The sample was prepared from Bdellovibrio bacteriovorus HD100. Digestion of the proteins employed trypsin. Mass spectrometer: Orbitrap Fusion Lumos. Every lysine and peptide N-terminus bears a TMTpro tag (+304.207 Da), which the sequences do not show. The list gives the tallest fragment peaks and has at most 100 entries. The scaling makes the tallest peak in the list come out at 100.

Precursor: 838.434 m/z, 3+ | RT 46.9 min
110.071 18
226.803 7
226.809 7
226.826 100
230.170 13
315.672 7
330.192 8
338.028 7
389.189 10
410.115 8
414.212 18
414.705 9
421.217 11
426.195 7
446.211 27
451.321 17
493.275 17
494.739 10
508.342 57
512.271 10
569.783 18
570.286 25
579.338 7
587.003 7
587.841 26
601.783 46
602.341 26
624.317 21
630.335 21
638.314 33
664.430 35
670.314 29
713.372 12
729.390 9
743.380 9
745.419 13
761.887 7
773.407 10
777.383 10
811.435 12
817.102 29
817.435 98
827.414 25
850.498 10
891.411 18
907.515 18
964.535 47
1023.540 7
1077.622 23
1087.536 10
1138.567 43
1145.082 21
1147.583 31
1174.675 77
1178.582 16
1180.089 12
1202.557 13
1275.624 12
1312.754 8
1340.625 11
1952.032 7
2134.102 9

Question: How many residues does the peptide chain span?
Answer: Residues: 19.

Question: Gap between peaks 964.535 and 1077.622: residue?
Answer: gap=113.087; residue=leucine or isoleucine (L/I); residue mass=113.084

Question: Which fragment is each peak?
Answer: 110.07 imm. H; 315.67 b3++; 389.19 b4++; 426.20 NPVD internal; 446.21 b5++; 451.32 y1; 493.28 b2; 494.74 b6++; 508.34 y2; 587.84 y10++; 601.78 b8++; 602.34 a3; 630.34 b3; 664.43 y4; 670.31 b9++; 713.37 b4-CH4SO; 817.10 prec-CH4SO+++; 827.41 b5-CH4SO; 850.50 y6; 891.41 b5; 907.52 y7; 964.54 y8; 1023.54 b7-CH4SO; 1077.62 y9; 1087.54 b7; 1138.57 b8-CH4SO; 1174.68 y10; 1202.56 b8; 1275.62 b9-CH4SO

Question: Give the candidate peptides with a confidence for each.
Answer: GMHM[Oxidation]NPVDHPLGGGEGVGK - 0.99

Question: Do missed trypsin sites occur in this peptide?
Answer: No, none.

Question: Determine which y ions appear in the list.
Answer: y1, y2, y4, y6, y7, y8, y9 and y10.

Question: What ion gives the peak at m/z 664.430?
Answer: The ion observed at m/z 664.430 is y4. It represents the last 4 residues (GVGK), charge 1+.

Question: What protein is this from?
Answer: Large ribosomal subunit protein uL2 (rplB, Q6MJ17), residues 222 to 240.